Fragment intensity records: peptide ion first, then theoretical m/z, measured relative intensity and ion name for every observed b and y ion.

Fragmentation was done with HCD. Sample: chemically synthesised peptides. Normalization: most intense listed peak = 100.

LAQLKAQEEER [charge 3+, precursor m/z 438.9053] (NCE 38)
175.119 25 y1+
185.128 13 b2+
304.162 31 y2+
313.187 5 b3+
433.204 15 y3+
445.222 16 y7++
501.764 4 y8++
562.247 16 y4+
601.312 3 y10++
690.305 29 y5+
761.342 100 y6+
889.437 47 y7+
1002.521 22 y8+

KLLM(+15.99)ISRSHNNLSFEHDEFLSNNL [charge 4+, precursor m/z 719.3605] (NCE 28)
132.102 21 y1+
242.186 5 b2+
246.145 11 y2+
355.270 4 b3+
360.188 4 y3+
437.571 7 b11+++
541.811 4 b9++
598.832 5 b10++
655.854 5 b11++
680.342 23 b17+++
712.396 5 b12++
723.357 95 b18+++
755.912 4 b13++
772.379 100 b19+++
810.074 32 b20+++
839.085 14 b21+++
877.099 14 b22+++
878.419 9 y22+++
893.967 11 b15++
915.113 9 b23+++
916.113 30 y23+++
962.497 5 b16++
1084.531 5 b18++
1158.066 5 b19++

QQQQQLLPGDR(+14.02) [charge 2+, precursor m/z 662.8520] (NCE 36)
189.135 30 y1+
257.124 22 b2+
304.162 1 y2+
361.183 4 y3+
385.183 13 b3+
458.236 100 y4+
513.242 3 b4+
571.320 33 y5+
684.404 30 y6+
812.462 20 y7+
940.521 17 y8+
1068.580 18 y9+

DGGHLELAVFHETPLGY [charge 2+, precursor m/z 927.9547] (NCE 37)
173.056 2 b2+
182.081 14 y1+
230.077 2 b3+
239.103 12 y2+
352.187 15 y3+
367.136 100 b4+
449.239 66 y4+
480.220 66 b5+
550.287 21 y5+
567.285 5 y10++
588.793 28 b11++
609.263 66 b6+
653.315 30 b12++
703.839 15 b13++
722.347 45 b7+
752.365 5 b14++
793.384 70 b8+
816.389 11 y7+
892.452 56 b9+
963.457 5 y8+
1039.521 41 b10+
1062.526 4 y9+
1133.563 5 y10+
1176.580 8 b11+
1305.622 6 b12+
1375.689 2 y12+
1406.670 3 b13+

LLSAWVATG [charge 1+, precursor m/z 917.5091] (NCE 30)
177.087 13 y2+
227.175 55 b2+
314.207 50 b3+
385.245 50 b4+
571.324 100 b5+
670.392 94 b6+
741.429 44 b7+
842.477 14 b8+

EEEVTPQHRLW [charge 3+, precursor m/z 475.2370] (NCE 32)
205.097 6 y1+
259.092 32 b2+
306.174 2 y4++
318.181 2 y2+
370.204 2 y5++
388.135 6 b3+
418.730 85 y6++
469.254 14 y7++
474.282 12 y3+
487.203 1 b4+
518.788 2 y8++
611.341 43 y4+
739.400 17 y5+
836.453 100 y6+
937.500 2 y7+

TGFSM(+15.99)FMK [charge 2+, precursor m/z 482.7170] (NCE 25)
147.113 18 y1+
159.076 47 b2+
278.153 8 y2+
306.145 11 b3+
393.177 2 b4+
403.682 41 y6++
425.222 9 y3+
432.193 5 y7++
540.212 1 b5+
572.257 13 y4+
659.289 100 y5+
687.281 3 b6+
806.358 77 y6+
818.321 3 b7+
863.379 61 y7+

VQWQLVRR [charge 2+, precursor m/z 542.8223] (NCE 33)
175.119 100 y1+
228.134 99 b2+
331.220 5 y2+
336.219 5 y5++
414.214 10 b3+
429.259 55 y6++
430.288 8 y3+
493.288 49 y7++
542.272 11 b4+
671.431 15 y5+
754.425 2 b6+
857.510 33 y6+
910.526 30 b7+
985.569 1 y7+

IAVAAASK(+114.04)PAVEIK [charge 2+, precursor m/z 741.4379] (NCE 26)
147.113 30 y1+
185.128 42 b2+
260.197 14 y2+
284.197 38 b3+
355.234 28 b4+
389.239 36 y3+
426.271 29 b5+
497.308 16 b6+
564.325 25 y10++
599.843 37 y11++
649.377 53 y12++
656.398 100 y6+
684.896 14 y13++
826.478 37 b8+
898.536 24 y7+
985.568 82 y8+
1056.605 75 y9+
1093.636 19 b11+
1127.642 69 y10+
1198.679 54 y11+
1222.679 14 b12+
1297.747 13 y12+

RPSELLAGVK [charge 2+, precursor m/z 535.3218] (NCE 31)
147.113 57 y1+
246.181 16 y2+
303.203 11 y3+
374.240 14 y4+
583.320 16 b5+
696.404 27 b6+
767.441 17 b7+
824.462 100 b8+
913.535 14 y9+
923.531 48 b9+